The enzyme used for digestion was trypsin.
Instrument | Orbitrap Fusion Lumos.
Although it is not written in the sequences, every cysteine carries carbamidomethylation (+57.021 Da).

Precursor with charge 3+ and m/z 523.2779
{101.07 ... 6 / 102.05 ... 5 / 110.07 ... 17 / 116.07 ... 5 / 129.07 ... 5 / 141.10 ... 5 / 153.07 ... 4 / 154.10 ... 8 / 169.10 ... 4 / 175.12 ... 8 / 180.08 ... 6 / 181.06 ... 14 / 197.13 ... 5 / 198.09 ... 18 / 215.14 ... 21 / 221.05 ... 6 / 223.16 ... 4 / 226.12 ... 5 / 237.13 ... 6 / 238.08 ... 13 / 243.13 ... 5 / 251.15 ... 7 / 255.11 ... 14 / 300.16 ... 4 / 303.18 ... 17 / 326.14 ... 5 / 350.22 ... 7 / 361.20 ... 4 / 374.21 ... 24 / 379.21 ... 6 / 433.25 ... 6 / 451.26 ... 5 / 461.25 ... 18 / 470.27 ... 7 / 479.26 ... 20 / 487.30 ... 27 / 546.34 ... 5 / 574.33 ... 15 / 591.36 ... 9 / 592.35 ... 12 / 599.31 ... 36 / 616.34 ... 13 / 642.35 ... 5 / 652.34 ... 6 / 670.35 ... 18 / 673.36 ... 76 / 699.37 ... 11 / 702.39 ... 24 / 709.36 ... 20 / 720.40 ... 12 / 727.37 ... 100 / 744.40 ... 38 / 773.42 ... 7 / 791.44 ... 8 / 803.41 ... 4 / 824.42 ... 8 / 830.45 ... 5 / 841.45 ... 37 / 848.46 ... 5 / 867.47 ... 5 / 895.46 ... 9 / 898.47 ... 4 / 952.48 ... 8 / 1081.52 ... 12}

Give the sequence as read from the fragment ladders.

The precursor at m/z 523.2779 with charge 3+ has a neutral mass of 1566.812 Da.

The y ladder begins at 19.018 (water plus a proton) and is read from the C-terminus:
y1 175.12: +156.10 = R
y 303.18: +128.06 = a mass that would fit Q, or A + G
y 374.21: +71.03 = A
y 487.30: +113.09 = L/I
y 616.34: +129.04 = E
y 673.36: +57.02 = G
y 744.40: +71.04 = A
y 841.45: +97.05 = P
y 898.47: +57.02 = G
From the last y ion to the whole peptide (MH+): 669.35 = a stretch that the mass alone does not identify

The b series goes from the N-terminus, and its starting value is a proton (1.007):
b 470.27: +469.26 = a stretch that the mass alone does not identify
b 599.31: +129.04 = E
b 670.35: +71.04 = A
b 727.37: +57.02 = G
b 824.42: +97.05 = P
b 895.46: +71.04 = A
b 952.48: +57.02 = G
b 1081.52: +129.04 = E

Partial sequence: [gap 469.26]EAGPAGELA[gap 128.06]R. Mass does not tell L from I, so L stands for either.

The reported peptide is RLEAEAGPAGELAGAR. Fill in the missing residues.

469.26 = RLEA (calculated 469.265)
128.06 = GA (calculated 128.059)
The whole peptide comes to 1566.811 Da, against 1566.812 measured.

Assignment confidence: secure
Assigned peaks:
- internal-AG-CO, 101.07
- immonium E, 102.05
- internal-AG, 129.07
- internal-PA-CO, 141.10
- internal-PA, 169.10
- y1, 175.12
- internal-LE-CO, 215.14
- internal-AGP, 226.12
- internal-LE, 243.13
- b5^2, 300.16
- y3, 303.18
- y4, 374.21
- b4, 470.27
- y5, 487.30
- b5, 599.31
- y6, 616.34
- a6, 642.35
- b6-H2O, 652.34
- b6, 670.35
- y7, 673.36
- a7, 699.37
- b7-H2O, 709.36
- b7, 727.37
- y8, 744.40
- b8, 824.42
- y9, 841.45
- a9, 867.47
- b9, 895.46
- y10, 898.47
- b10, 952.48
- b11, 1081.52